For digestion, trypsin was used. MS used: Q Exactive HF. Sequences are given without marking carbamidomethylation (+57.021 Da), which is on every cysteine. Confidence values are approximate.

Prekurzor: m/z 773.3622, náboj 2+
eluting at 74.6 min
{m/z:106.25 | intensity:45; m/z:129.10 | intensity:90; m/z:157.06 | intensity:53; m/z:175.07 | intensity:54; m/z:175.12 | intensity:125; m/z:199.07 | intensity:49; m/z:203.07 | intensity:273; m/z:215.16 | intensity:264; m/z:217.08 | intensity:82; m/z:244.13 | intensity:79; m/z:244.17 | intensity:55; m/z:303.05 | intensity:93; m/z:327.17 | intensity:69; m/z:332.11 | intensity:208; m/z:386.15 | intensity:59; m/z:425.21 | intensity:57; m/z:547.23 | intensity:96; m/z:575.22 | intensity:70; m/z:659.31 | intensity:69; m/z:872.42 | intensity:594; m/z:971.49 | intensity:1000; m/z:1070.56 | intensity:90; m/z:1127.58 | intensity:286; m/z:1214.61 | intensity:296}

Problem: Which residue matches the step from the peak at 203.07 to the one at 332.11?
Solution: The observed gap, 129.04, agrees with the residue mass of glutamate (E), 129.04.

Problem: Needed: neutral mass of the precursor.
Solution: 1544.710 Da. Working: subtract the proton mass 1.00728 from the m/z, then multiply by 2.

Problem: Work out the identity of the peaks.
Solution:
y1	175.12
y3	425.21
y5	659.31
y7	872.42
y8	971.49
y9	1070.56
y10	1127.58
y11	1214.61
b2	203.07
b3	332.11
b6	575.22
a2	175.07
a6	547.23
internal ES-H2O	199.07
internal ES	217.08
internal SGV	244.13

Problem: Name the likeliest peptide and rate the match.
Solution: SDESGVVVNYASYR - 99%